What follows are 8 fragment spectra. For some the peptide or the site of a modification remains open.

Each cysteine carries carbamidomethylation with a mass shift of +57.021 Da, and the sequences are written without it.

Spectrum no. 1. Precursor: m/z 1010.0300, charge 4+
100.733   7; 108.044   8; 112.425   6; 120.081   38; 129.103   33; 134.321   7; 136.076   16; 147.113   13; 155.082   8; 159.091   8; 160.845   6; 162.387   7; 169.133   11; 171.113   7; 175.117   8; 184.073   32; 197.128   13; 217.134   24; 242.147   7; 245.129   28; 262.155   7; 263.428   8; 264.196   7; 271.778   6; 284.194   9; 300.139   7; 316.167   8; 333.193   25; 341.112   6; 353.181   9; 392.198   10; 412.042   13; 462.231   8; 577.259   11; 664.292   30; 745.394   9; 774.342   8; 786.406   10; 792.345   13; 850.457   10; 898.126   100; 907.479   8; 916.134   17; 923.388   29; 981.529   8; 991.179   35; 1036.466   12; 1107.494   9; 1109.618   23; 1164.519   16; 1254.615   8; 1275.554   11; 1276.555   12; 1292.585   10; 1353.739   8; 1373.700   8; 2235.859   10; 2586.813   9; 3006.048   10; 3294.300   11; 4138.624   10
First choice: KFPAPVLGPMAPFFAAGLVIAYGINSLQGALMQSDEWK picked at isotope +2
Conf.: leaning
Runners-up: KFPAPVLGPMAPFFAAGLVIAYGIN[Deamidated]SLQGALMQSDEWK picked at isotope +1, doubtful
The extra dalton could be deamidation or an isotope peak.
Ions assigned under the best match:
100.733   7 (n/a); 108.044   8 (n/a); 112.425   6 (n/a); 120.081   38 (imm F); 129.103   33 (y1-H2O+); 134.321   7 (n/a); 136.076   16 (imm Y); 147.113   13 (y1+); 155.082   8 (n/a); 159.091   8 (imm W); 160.845   6 (n/a); 162.387   7 (n/a); 169.133   11 (n/a); 171.113   7 (n/a); 175.117   8 (n/a); 184.073   32 (n/a); 197.128   13 (n/a); 217.134   24 (n/a); 242.147   7 (int(AGL)); 245.129   28 (n/a); 262.155   7 (b5-H2O++); 263.428   8 (n/a); 264.196   7 (n/a); 271.778   6 (n/a); 284.194   9 (int(VIA)); 300.139   7 (n/a); 316.167   8 (y2-NH3+); 333.193   25 (y2+); 341.112   6 (n/a); 353.181   9 (n/a); 392.198   10 (int(PFF)); 412.042   13 (n/a); 462.231   8 (y3+); 577.259   11 (y4+); 664.292   30 (y5+); 745.394   9 (n/a); 774.342   8 (y6-H2O+); 786.406   10 (n/a); 792.345   13 (y6+); 850.457   10 (b17++); 898.126   100 (n/a); 907.479   8 (n/a); 916.134   17 (n/a); 923.388   29 (y7+); 981.529   8 (n/a); 991.179   35 (n/a); 1036.466   12 (y8+); 1107.494   9 (y9+); 1109.618   23 (b11+); 1164.519   16 (y10+); 1254.615   8 (n/a); 1275.554   11 (y11-NH3+); 1276.555   12 (y11-NH3+ isotope); 1292.585   10 (y11+); 1353.739   8 (b13+); 1373.700   8 (n/a); 2235.859   10 (n/a); 2586.813   9 (n/a); 3006.048   10 (n/a); 3294.300   11 (n/a); 4138.624   10 (n/a)

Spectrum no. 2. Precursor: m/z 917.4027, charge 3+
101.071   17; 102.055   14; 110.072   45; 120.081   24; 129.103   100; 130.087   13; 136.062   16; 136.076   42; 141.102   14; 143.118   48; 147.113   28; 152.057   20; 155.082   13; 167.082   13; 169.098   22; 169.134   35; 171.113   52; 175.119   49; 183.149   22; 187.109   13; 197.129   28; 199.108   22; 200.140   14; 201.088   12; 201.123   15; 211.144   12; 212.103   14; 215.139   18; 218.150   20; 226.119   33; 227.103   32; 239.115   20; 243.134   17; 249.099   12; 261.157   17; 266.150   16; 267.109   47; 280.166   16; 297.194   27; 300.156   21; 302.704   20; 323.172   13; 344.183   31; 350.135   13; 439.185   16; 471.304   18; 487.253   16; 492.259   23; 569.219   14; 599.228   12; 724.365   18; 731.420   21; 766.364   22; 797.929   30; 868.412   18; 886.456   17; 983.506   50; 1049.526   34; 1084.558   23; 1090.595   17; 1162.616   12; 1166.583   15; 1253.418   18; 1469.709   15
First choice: PVDGDDSS[Phospho]DIGDVAGSVTPPEDVLDAK
Conf.: tentative
Runners-up: PVDGDDS[Phospho]SDIGDVAGSVTPPEDVLDAK, tentative
The doubt is over which residue is modified.
Ions assigned under the best match:
101.071   17 (n/a); 102.055   14 (imm E); 110.072   45 (n/a); 120.081   24 (n/a); 129.103   100 (y1-H2O+); 130.087   13 (y1-NH3+); 136.062   16 (n/a); 136.076   42 (n/a); 141.102   14 (n/a); 143.118   48 (n/a); 147.113   28 (y1+); 152.057   20 (n/a); 155.082   13 (n/a); 167.082   13 (n/a); 169.098   22 (n/a); 169.134   35 (a2+); 171.113   52 (n/a); 175.119   49 (n/a); 183.149   22 (n/a); 187.109   13 (n/a); 197.129   28 (b2+); 199.108   22 (n/a); 200.140   14 (y2-H2O+); 201.088   12 (n/a); 201.123   15 (y2-NH3+); 211.144   12 (n/a); 212.103   14 (n/a); 215.139   18 (n/a); 218.150   20 (y2+); 226.119   33 (n/a); 227.103   32 (n/a); 239.115   20 (n/a); 243.134   17 (n/a); 249.099   12 (n/a); 261.157   17 (n/a); 266.150   16 (n/a); 267.109   47 (n/a); 280.166   16 (n/a); 297.194   27 (n/a); 300.156   21 (n/a); 302.704   20 (n/a); 323.172   13 (n/a); 344.183   31 (n/a); 350.135   13 (n/a); 439.185   16 (n/a); 471.304   18 (n/a); 487.253   16 (n/a); 492.259   23 (y9++); 569.219   14 (n/a); 599.228   12 (b6+); 724.365   18 (n/a); 731.420   21 (n/a); 766.364   22 (n/a); 797.929   30 (n/a); 868.412   18 (n/a); 886.456   17 (y8+); 983.506   50 (y9+); 1049.526   34 (n/a); 1084.558   23 (y10+); 1090.595   17 (n/a); 1162.616   12 (n/a); 1166.583   15 (y11-NH3+); 1253.418   18 (b12+); 1469.709   15 (n/a)

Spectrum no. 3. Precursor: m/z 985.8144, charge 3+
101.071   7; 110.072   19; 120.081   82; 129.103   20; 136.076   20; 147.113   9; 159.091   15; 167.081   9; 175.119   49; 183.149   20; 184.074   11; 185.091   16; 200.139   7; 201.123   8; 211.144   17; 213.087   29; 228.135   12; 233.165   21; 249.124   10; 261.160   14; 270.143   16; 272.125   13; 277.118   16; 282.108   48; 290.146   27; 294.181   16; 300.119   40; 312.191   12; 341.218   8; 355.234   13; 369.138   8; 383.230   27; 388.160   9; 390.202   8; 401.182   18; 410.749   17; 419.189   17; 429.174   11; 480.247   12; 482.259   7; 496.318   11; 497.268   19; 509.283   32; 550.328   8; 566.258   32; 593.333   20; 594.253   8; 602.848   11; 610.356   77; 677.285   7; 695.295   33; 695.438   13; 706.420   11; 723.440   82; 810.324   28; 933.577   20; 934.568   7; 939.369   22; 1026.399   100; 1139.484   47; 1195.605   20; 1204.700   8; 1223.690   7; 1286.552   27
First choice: IPTAINIPITTSPDSFFISEDEFEDR picked at isotope +1
Conf.: confident
Ions assigned:
101.071   7 (n/a); 110.072   19 (n/a); 120.081   82 (imm F); 129.103   20 (n/a); 136.076   20 (n/a); 147.113   9 (n/a); 159.091   15 (n/a); 167.081   9 (int(SP-H2O)); 175.119   49 (y1+); 183.149   20 (a2+); 184.074   11 (n/a); 185.091   16 (int(SP)); 200.139   7 (int(IN-CO)); 201.123   8 (int(IS)); 211.144   17 (b2+); 213.087   29 (int(PD)); 228.135   12 (int(IN)); 233.165   21 (int(FI-CO)); 249.124   10 (int(EF-CO)); 261.160   14 (int(FI)); 270.143   16 (int(PTA)); 272.125   13 (n/a); 277.118   16 (int(EF)); 282.108   48 (int(SPD-H2O)); 290.146   27 (y2+); 294.181   16 (b3-H2O+); 300.119   40 (int(SPD)); 312.191   12 (b3+); 341.218   8 (int(INI)); 355.234   13 (a4+); 369.138   8 (n/a); 383.230   27 (b4+); 388.160   9 (n/a); 390.202   8 (n/a); 401.182   18 (y3-H2O+); 410.749   17 (n/a); 419.189   17 (y3+); 429.174   11 (n/a); 480.247   12 (n/a); 482.259   7 (n/a); 496.318   11 (b5+); 497.268   19 (int(PTAIN)); 509.283   32 (n/a); 550.328   8 (n/a); 566.258   32 (y4+); 593.333   20 (b6-NH3+); 594.253   8 (int(PDSFF)); 602.848   11 (n/a); 610.356   77 (b6+); 677.285   7 (y5-H2O+); 695.295   33 (y5+); 695.438   13 (n/a); 706.420   11 (b7-NH3+); 723.440   82 (b7+); 810.324   28 (y6+); 933.577   20 (b9+); 934.568   7 (n/a); 939.369   22 (y7+); 1026.399   100 (y8+); 1139.484   47 (y9+); 1195.605   20 (n/a); 1204.700   8 (b12-H2O+); 1223.690   7 (n/a); 1286.552   27 (y10+)

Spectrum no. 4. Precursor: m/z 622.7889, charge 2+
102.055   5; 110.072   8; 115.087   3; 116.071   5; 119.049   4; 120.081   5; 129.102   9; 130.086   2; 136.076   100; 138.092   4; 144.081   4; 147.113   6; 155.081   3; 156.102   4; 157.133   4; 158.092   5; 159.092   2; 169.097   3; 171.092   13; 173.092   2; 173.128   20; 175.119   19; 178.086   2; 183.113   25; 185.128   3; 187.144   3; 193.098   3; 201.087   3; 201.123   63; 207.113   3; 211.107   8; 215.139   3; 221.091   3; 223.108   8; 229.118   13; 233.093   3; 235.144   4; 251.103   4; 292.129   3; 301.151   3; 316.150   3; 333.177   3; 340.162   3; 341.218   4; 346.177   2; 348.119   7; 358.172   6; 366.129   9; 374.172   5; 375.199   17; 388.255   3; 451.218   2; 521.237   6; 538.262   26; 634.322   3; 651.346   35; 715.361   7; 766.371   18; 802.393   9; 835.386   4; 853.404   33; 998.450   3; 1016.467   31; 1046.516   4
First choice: EVYSDLYGE[Methyl]R
Conf.: fairly confident
Ions assigned:
102.055   5 (a1+); 110.072   8 (n/a); 115.087   3 (n/a); 116.071   5 (n/a); 119.049   4 (n/a); 120.081   5 (n/a); 129.102   9 (n/a); 130.086   2 (n/a); 136.076   100 (imm Y); 138.092   4 (n/a); 144.081   4 (n/a); 147.113   6 (n/a); 155.081   3 (n/a); 156.102   4 (n/a); 157.133   4 (n/a); 158.092   5 (y1-NH3+); 159.092   2 (n/a); 169.097   3 (n/a); 171.092   13 (n/a); 173.092   2 (int(GE[Methyl]-CO)); 173.128   20 (n/a); 175.119   19 (y1+); 178.086   2 (n/a); 183.113   25 (n/a); 185.128   3 (n/a); 187.144   3 (n/a); 193.098   3 (int(YG-CO)); 201.087   3 (int(GE[Methyl])); 201.123   63 (a2+); 207.113   3 (n/a); 211.107   8 (b2-H2O+); 215.139   3 (n/a); 221.091   3 (int(YG)); 223.108   8 (int(YS-CO)); 229.118   13 (b2+); 233.093   3 (int(YS-H2O)); 235.144   4 (n/a); 251.103   4 (int(YS)); 292.129   3 (n/a); 301.151   3 (y2-NH3+); 316.150   3 (int(SDL)); 333.177   3 (n/a); 340.162   3 (n/a); 341.218   4 (n/a); 346.177   2 (n/a); 348.119   7 (int(YSD-H2O)); 358.172   6 (y3-NH3+); 366.129   9 (int(YSD)); 374.172   5 (b3-H2O+); 375.199   17 (y3+); 388.255   3 (n/a); 451.218   2 (n/a); 521.237   6 (y4-NH3+); 538.262   26 (y4+); 634.322   3 (y5-NH3+); 651.346   35 (y5+); 715.361   7 (n/a); 766.371   18 (y6+); 802.393   9 (n/a); 835.386   4 (y7-H2O+); 853.404   33 (y7+); 998.450   3 (y8-H2O+); 1016.467   31 (y8+); 1046.516   4 (n/a)

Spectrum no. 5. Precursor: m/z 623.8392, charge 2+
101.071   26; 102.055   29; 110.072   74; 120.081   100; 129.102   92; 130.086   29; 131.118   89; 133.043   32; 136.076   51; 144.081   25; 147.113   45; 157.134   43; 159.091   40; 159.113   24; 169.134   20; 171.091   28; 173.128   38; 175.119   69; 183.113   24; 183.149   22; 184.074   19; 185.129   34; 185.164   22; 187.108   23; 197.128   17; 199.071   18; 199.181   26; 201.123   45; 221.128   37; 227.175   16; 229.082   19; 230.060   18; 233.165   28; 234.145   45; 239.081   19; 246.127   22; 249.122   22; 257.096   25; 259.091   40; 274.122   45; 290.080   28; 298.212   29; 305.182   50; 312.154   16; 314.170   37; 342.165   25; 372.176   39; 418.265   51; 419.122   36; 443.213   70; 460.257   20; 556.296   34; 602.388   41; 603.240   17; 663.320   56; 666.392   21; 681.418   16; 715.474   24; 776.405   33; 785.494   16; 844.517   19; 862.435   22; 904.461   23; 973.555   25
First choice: no reliable match

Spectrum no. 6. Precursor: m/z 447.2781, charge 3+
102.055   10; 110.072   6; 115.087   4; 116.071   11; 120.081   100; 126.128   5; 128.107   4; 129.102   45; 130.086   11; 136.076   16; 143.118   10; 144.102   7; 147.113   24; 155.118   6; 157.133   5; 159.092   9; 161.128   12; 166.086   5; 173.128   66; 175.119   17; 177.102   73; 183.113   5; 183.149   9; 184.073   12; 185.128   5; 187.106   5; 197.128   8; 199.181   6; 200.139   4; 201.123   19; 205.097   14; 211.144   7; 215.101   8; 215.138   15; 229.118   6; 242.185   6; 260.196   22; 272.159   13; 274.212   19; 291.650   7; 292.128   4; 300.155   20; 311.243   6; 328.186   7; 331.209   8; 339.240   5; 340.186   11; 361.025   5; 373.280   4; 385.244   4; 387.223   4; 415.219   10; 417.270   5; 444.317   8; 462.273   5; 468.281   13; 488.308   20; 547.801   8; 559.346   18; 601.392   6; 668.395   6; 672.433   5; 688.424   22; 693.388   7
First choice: unidentified

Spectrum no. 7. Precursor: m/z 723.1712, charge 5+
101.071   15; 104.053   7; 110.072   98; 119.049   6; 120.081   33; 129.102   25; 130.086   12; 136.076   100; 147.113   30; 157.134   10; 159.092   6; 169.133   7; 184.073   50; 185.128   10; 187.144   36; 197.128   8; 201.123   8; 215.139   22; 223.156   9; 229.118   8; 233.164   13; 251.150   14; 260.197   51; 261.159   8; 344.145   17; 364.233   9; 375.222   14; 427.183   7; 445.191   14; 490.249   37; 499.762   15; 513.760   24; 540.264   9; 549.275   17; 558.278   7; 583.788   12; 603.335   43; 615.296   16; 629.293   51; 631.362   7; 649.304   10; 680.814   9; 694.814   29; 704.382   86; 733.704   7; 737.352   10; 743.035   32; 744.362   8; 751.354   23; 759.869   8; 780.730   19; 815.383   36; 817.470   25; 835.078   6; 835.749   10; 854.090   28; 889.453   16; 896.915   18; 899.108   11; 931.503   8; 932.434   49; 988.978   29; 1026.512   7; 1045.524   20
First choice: DRFVLSNGHACMLQYALLHLYGYALTIDDLK picked at isotope +1
Conf.: confident
Ions assigned:
101.071   15 (imm Q); 104.053   7 (imm M); 110.072   98 (imm H); 119.049   6 (n/a); 120.081   33 (imm F); 129.102   25 (y1-H2O+); 130.086   12 (y1-NH3+); 136.076   100 (imm Y); 147.113   30 (y1+); 157.134   10 (int(AL-CO)); 159.092   6 (n/a); 169.133   7 (n/a); 184.073   50 (n/a); 185.128   10 (int(AL)); 187.144   36 (int(LT-CO)); 197.128   8 (int(LT-H2O)); 201.123   8 (int(LS)); 215.139   22 (int(LT)); 223.156   9 (int(LH-CO)); 229.118   8 (int(ID)); 233.164   13 (n/a); 251.150   14 (int(LH)); 260.197   51 (y2+); 261.159   8 (n/a); 344.145   17 (int(IDD)); 364.233   9 (int(LLH)); 375.222   14 (y3+); 427.183   7 (n/a); 445.191   14 (int(TIDD)); 490.249   37 (y4+); 499.762   15 (n/a); 513.760   24 (b9++); 540.264   9 (n/a); 549.275   17 (b10++); 558.278   7 (n/a); 583.788   12 (n/a); 603.335   43 (y5+); 615.296   16 (n/a); 629.293   51 (b11++); 631.362   7 (b5+); 649.304   10 (n/a); 680.814   9 (n/a); 694.814   29 (b12++); 704.382   86 (y6+); 733.704   7 (n/a); 737.352   10 (n/a); 743.035   32 (b19+++); 744.362   8 (n/a); 751.354   23 (b13++); 759.869   8 (n/a); 780.730   19 (b20+++); 815.383   36 (b14++); 817.470   25 (y7+); 835.078   6 (b21+++); 835.749   10 (n/a); 854.090   28 (b22+++); 889.453   16 (b8+); 896.915   18 (b15++); 899.108   11 (n/a); 931.503   8 (n/a); 932.434   49 (b16++); 988.978   29 (b17++); 1026.512   7 (b9+); 1045.524   20 (b18++)

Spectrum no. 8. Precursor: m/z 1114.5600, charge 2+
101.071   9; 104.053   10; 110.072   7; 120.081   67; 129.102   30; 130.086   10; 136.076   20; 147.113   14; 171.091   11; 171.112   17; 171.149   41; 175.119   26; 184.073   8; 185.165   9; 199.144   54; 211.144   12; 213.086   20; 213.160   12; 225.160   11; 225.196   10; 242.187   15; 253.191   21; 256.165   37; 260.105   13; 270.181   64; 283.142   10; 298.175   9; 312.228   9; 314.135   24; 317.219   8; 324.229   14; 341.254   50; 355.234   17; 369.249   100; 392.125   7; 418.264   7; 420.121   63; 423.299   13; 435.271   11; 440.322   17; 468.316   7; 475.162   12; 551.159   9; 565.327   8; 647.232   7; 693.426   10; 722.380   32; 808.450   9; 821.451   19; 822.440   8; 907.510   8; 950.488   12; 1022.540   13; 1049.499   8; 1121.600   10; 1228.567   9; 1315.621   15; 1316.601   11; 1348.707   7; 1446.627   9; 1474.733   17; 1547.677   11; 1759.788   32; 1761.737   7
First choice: VVLGVPDTMSDYEVGTEFLR picked at isotope +1
Conf.: confident
Ions assigned:
101.071   9 (n/a); 104.053   10 (imm M); 110.072   7 (n/a); 120.081   67 (imm F); 129.102   30 (n/a); 130.086   10 (n/a); 136.076   20 (imm Y); 147.113   14 (n/a); 171.091   11 (n/a); 171.112   17 (n/a); 171.149   41 (a2+); 175.119   26 (y1+); 184.073   8 (n/a); 185.165   9 (n/a); 199.144   54 (b2+); 211.144   12 (n/a); 213.086   20 (n/a); 213.160   12 (n/a); 225.160   11 (n/a); 225.196   10 (n/a); 242.187   15 (n/a); 253.191   21 (n/a); 256.165   37 (n/a); 260.105   13 (n/a); 270.181   64 (int(VLG)); 283.142   10 (n/a); 298.175   9 (n/a); 312.228   9 (b3+); 314.135   24 (int(PDT)); 317.219   8 (n/a); 324.229   14 (n/a); 341.254   50 (a4+); 355.234   17 (n/a); 369.249   100 (b4+); 392.125   7 (n/a); 418.264   7 (n/a); 420.121   63 (n/a); 423.299   13 (n/a); 435.271   11 (y3+); 440.322   17 (a5+); 468.316   7 (b5+); 475.162   12 (n/a); 551.159   9 (n/a); 565.327   8 (n/a); 647.232   7 (int(PDTMSD)); 693.426   10 (n/a); 722.380   32 (y6+); 808.450   9 (n/a); 821.451   19 (y7+); 822.440   8 (n/a); 907.510   8 (n/a); 950.488   12 (y8+); 1022.540   13 (n/a); 1049.499   8 (n/a); 1121.600   10 (n/a); 1228.567   9 (y10+); 1315.621   15 (y11+); 1316.601   11 (n/a); 1348.707   7 (n/a); 1446.627   9 (n/a); 1474.733   17 (n/a); 1547.677   11 (y13+); 1759.788   32 (y15+); 1761.737   7 (n/a)

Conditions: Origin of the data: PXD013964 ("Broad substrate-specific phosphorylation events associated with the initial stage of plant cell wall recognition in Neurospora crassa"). The sample material stems from Neurospora crassa. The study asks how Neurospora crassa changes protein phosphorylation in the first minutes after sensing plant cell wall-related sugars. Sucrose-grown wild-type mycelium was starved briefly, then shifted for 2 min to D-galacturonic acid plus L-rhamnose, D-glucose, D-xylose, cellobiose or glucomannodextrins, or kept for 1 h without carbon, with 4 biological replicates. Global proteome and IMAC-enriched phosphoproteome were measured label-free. Digestion: trypsin. Instrument for these spectra: Q Exactive.